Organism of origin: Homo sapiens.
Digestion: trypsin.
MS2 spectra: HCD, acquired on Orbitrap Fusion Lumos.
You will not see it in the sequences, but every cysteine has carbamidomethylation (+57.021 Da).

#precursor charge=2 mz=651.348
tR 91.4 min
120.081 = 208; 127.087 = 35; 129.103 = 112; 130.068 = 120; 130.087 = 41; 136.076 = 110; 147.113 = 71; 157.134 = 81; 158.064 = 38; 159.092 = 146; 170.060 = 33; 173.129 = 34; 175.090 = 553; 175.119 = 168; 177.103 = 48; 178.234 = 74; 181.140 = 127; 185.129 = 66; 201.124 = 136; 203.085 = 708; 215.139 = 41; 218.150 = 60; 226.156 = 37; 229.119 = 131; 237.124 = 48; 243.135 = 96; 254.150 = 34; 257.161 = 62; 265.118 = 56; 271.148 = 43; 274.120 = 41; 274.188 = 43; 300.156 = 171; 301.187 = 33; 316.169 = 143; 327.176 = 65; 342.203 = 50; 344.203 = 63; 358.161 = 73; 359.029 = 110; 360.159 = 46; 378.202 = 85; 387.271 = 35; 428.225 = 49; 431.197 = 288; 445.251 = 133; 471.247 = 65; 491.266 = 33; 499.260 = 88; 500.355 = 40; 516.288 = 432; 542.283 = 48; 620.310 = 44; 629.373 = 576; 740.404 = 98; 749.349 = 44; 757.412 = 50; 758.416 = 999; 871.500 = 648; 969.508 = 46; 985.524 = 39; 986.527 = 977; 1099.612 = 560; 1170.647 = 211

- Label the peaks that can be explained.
  136.08 imm Y, 157.13 int(AL-CO), 175.09 a2, 181.14 y1, 185.13 int(AL), 201.12 int(LD-CO), 203.09 b2, 215.14 int(IE-CO), 229.12 int(LD), 237.12 int(TY-CO), 243.14 int(IE), 265.12 int(TY), 300.16 int(ALD), 316.17 b3, 327.18 y2-NH3, 342.20 int(LDI), 344.20 y2, 358.16 int(DIE), 428.23 y3-NH3, 431.20 b4, 445.25 y3, 471.25 int(LDIE), 499.26 y4-NH3, 516.29 y4, 629.37 y5, 740.40 y6-H2O, 758.42 y6, 871.50 y7, 969.51 y8-NH3, 986.53 y8, 1099.61 y9, 1170.65 y10

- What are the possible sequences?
  MALDIEIATYR[+6.0201]
Confidence: very strong, 99%
Could also be: none

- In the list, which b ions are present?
  b2, b3 and b4.

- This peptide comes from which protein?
  Vimentin (VIM, P08670), residues 391 to 401; number of other genes with the same peptide: 1.